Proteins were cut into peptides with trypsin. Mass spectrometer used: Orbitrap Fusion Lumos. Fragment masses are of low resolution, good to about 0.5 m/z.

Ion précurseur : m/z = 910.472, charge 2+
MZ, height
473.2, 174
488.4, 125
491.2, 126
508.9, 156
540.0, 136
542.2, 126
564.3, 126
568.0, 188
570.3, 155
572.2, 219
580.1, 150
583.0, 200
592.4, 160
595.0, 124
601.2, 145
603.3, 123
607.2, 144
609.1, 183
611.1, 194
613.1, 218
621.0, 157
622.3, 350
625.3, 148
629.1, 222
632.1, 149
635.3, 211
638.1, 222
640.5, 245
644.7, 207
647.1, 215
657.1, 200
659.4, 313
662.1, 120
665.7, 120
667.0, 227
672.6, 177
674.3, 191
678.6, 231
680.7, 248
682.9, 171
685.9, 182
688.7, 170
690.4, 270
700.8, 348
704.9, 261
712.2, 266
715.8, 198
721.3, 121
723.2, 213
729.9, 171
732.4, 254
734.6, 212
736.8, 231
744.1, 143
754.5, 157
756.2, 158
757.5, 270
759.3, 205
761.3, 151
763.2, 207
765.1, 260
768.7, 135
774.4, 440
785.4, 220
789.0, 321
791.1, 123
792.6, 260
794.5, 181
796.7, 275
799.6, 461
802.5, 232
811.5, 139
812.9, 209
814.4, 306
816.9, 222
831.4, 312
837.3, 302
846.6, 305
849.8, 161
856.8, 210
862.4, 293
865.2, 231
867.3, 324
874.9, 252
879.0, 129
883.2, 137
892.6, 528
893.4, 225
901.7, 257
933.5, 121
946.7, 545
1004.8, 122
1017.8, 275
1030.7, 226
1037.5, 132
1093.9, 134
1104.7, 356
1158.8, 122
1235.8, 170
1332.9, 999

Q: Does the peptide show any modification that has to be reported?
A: No.

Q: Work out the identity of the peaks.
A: 799.6 [y8], 946.7 [y9 +F], 1017.8 [y10 +A], 1104.7 [y11 +S], 1235.8 [y12 +M], 1332.9 [y13 +P], 488.4 [b5], 785.4 [b8-H2O], 901.7 [precursor-H2O^2]

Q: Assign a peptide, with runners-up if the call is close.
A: ALSTDPMSAFGGIVALNR (prob. 0.99)

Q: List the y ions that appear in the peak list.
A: y8, y9, y10, y11, y12 and y13.

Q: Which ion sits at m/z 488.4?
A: m/z 488.4 is labelled b5, which refers to the first 5 residues (ALSTD), charge 1+.